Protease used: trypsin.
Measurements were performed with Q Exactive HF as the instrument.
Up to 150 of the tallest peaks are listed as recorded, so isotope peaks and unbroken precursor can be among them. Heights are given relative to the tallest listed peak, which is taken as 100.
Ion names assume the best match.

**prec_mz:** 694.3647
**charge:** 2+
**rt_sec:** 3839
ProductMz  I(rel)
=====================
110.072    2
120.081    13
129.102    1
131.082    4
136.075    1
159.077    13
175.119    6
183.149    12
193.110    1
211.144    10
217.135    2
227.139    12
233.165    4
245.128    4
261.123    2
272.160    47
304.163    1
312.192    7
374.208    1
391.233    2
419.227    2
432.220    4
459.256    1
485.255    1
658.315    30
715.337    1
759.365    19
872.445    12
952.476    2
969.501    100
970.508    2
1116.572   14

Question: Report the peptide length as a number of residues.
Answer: It has 12 residues.

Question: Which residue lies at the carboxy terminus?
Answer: Arginine, i.e. R.

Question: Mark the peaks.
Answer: 175.119 y1; 304.163 y2; 432.220 y3; 658.315 y5; 759.365 y6; 872.445 y7; 969.501 y8; 485.255 y8^2; 1116.572 y9; 159.077 b2; 272.160 b3; 419.227 b4; 952.476 y8-NH3; 131.082 a2; 391.233 a4; 183.149 int. PL-CO; 211.144 int. PL; 217.135 int. FP-CO; 245.128 int. FP; 312.192 int. PLT; 120.081 Imm-F; 970.508 y8+i

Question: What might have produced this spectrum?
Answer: SAIFPLTPEQER (high, 99%)

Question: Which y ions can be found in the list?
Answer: y1, y2, y3, y5, y6, y7, y8 and y9.

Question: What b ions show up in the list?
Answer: b2, b3 and b4.